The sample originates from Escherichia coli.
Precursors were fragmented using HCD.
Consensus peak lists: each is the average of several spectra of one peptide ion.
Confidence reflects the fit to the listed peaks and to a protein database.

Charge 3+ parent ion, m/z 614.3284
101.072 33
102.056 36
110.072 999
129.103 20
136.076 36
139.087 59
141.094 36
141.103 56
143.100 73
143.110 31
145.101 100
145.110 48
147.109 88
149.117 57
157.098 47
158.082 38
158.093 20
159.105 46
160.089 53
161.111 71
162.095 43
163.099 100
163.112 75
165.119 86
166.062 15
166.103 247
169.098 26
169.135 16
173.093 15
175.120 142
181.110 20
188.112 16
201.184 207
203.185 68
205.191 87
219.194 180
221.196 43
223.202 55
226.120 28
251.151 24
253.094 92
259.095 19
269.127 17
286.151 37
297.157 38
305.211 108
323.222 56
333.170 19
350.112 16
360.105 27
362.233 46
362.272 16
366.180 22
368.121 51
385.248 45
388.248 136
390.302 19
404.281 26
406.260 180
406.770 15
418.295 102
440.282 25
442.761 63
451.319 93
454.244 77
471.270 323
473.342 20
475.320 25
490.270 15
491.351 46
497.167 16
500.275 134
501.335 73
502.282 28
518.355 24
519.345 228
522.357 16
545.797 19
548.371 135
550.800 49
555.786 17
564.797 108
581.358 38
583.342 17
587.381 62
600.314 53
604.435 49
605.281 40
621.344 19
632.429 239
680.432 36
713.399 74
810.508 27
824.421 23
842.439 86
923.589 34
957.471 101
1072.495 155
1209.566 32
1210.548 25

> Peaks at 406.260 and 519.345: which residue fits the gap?
Taking the difference yields 113.085, in agreement with leucine or isoleucine (L/I), residue mass 113.084.

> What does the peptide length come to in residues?
13 residues long.

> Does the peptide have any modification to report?
Yes, specifically an iTRAQ 8-plex tag on the N-terminus.

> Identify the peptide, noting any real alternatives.
(+304.21)-TILHDDELEPAQR - 99%

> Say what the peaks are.
mz,ion
101.07,Q immonium
102.06,E immonium
110.07,H immonium
141.10,int PA-CO
158.09,y1-NH3
169.10,int PA
175.12,y1
251.15,int LH
253.09,int HD
286.15,y2-NH3
297.16,int PAQ
305.21,cleaved tag
360.11,int DDE
366.18,int LHD
368.12,int HDD
385.25,b4^2+
406.26,b1
442.76,b5^2+
454.24,y4-NH3
471.27,y4
491.35,a2
497.17,int HDDE
500.28,b6^2+
501.34,b2-H2O
519.35,b2
555.79,b7-H2O^2+
564.80,b7^2+
600.31,y5
604.44,a3
605.28,y10^2+
621.34,b8^2+
632.43,b3
713.40,y6
824.42,y7-H2O
842.44,y7
957.47,y8
1072.50,y9
1209.57,y10

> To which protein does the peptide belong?
23S rRNA 5-hydroxycytidine C2501 synthase (rlhA, P76104), residues 71 to 83.

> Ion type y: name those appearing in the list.
y1, y4, y5, y6, y7, y8, y9 and y10.